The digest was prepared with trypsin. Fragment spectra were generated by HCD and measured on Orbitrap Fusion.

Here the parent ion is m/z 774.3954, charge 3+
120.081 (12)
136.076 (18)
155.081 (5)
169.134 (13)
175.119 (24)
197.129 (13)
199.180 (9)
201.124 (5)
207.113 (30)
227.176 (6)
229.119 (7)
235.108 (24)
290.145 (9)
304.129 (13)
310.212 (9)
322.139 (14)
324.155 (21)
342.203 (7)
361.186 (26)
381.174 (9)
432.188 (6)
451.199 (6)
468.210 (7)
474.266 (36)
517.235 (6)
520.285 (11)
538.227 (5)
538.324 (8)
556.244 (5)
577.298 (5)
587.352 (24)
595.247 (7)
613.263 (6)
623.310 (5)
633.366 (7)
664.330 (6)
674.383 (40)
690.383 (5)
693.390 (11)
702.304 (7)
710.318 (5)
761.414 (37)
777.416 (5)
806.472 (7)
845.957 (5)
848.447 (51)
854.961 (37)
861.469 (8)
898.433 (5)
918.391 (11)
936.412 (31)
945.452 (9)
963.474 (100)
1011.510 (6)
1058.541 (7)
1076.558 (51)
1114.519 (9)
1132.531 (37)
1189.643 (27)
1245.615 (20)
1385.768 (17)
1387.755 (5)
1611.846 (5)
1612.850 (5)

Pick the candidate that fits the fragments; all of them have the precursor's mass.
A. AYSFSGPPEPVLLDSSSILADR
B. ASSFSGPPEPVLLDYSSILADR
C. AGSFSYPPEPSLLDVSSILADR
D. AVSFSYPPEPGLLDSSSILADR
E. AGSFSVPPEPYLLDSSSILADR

Candidate A: AYSFSGPPEPVLLDSSSILADR.

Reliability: 0.99
Fragment ions: 175.119 [y1] | 290.145 [y2] | 361.186 [y3] | 474.266 [y4] | 587.352 [y5] | 674.383 [y6] | 761.414 [y7] | 848.447 [y8] | 963.474 [y9] | 1076.558 [y10] | 1189.643 [y11] | 1385.768 [y13] | 693.390 [y13²⁺] | 1611.846 [y15] | 854.961 [y16²⁺] | 235.108 [b2] | 322.139 [b3] | 556.244 [b5] | 613.263 [b6] | 710.318 [b7] | 936.412 [b9] | 1132.531 [b11] | 1245.615 [b12] | 1058.541 [y10-H2O] | 845.957 [y16-H2O²⁺] | 304.129 [b3-H2O] | 451.199 [b4-H2O] | 538.227 [b5-H2O] | 595.247 [b6-H2O] | 918.391 [b9-H2O] | 1114.519 [b11-H2O] | 207.113 [a2] | 155.081 [internal GP] | 169.134 [internal PV-CO] | 197.129 [internal PV] | 199.180 [internal LL-CO] | 201.124 [internal SI] | 227.176 [internal LL] | 229.119 [internal LD] | 310.212 [internal PVL] | 324.155 [internal PPE] | 342.203 [internal LLD] | 381.174 [internal GPPE] | 538.324 [internal PVLLD] | 120.081 [imm(F)] | 136.076 [imm(Y)] | 1612.850 [y15 iso1]